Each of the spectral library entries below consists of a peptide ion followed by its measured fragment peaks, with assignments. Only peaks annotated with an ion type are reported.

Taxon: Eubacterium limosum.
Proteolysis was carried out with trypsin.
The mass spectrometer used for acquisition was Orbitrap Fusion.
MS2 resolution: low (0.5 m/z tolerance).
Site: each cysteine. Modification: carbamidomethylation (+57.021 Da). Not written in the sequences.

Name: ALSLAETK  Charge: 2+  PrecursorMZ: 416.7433
(157.07,0.162) a2 | (185.11,0.246) b2 | (248.09,0.031) y2 | (272.13,0.025) b3 | (367.19,0.055) b4-H2O |
(385.21,0.030) b4 | (407.61,1.000) parent-H2O++ | (448.14,0.087) y4 | (456.18,0.071) b5 | (561.22,0.053) y5 |
(562.24,0.019) y5 isotope | (630.23,0.020) y6-H2O | (648.34,0.872) y6 | (649.31,0.261) y6 isotope
ID confidence: almost certain, 99%